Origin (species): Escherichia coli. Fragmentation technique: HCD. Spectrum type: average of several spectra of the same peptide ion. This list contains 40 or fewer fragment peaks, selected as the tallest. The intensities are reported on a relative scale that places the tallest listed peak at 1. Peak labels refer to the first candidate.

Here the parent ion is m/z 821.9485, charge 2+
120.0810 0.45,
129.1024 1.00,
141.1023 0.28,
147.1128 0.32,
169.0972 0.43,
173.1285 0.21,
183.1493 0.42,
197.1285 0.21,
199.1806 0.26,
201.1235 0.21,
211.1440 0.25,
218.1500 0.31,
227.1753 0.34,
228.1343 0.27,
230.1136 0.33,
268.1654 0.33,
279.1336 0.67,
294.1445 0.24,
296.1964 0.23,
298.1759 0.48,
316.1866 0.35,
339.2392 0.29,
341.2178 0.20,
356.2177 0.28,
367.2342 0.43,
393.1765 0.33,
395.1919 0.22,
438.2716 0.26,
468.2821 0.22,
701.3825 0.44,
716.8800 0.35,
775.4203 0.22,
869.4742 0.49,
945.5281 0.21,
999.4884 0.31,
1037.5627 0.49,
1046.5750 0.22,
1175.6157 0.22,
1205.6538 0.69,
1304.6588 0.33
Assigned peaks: 147.11 -> y1 +K, 218.15 -> y2 +A, 775.42 -> y7, 945.53 -> y9 +GI, 1046.58 -> y10 +T, 1175.62 -> y11 +E, 1304.66 -> y12 +E, 716.88 -> y13(2+) +K, 211.14 -> b2 +PL, 339.24 -> b3 +K, 468.28 -> b4 +E, 129.10 -> y1-H2O, 201.12 -> y2-NH3, 183.15 -> a2
Top hit: PLKEETGISELDIAK
Certainty: 99%
Chemical formula: C72H123N17O26
Calculated mass: 1641.8825 Da
Share of listed intensity explained: 33%
Bond coverage: 8 of 14
Protein match: Glycine dehydrogenase (decarboxylating) (gcvP, P33195)
Stretches of unproven order: P1-L2, G7-I8, S9-I13